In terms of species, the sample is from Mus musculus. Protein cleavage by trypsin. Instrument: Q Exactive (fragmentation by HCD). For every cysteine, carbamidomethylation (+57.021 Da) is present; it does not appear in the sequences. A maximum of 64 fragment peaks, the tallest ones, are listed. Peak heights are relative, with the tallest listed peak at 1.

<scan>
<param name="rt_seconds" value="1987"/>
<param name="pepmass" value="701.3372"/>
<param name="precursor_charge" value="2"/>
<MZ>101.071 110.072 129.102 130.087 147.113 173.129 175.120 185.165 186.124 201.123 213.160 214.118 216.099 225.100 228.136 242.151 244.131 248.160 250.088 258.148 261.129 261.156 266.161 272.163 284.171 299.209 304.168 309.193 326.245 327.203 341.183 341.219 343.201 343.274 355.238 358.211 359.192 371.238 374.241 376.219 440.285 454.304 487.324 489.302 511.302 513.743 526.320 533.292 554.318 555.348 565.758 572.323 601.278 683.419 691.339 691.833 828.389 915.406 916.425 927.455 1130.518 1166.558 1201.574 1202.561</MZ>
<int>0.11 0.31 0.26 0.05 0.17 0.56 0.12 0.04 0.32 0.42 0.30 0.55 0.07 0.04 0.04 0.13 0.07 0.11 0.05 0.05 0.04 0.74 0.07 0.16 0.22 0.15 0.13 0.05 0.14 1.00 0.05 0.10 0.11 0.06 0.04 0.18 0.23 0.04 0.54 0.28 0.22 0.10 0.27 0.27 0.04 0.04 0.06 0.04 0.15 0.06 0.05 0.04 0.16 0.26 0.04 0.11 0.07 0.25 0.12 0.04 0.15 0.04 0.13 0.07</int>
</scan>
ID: SLASQSSDDHLNK
Match probability: 0.99
Alternative assignments: none found
Mods: none | Chemical formula: C56H92N18O24 | Matched intensity: 40% | Stretches of unproven order: S1-L2, S7-D9
Peaks accounted for: 101.071 [Q immonium], 110.072 [H immonium], 129.102 [y_1-H2O], 130.087 [y_1-NH3], 147.113 [y_1], 173.129 [a_2], 201.123 [b_2], 244.131 [y_2-NH3], 261.156 [y_2], 272.163 [b_3], 341.183 [b_4-H2O], 359.192 [b_4], 374.241 [y_3], 511.302 [y_4], 565.758 [y_10²⁺], 601.278 [y_11²⁺], 828.389 [y_7], 915.406 [y_8], 1130.518 [y_10]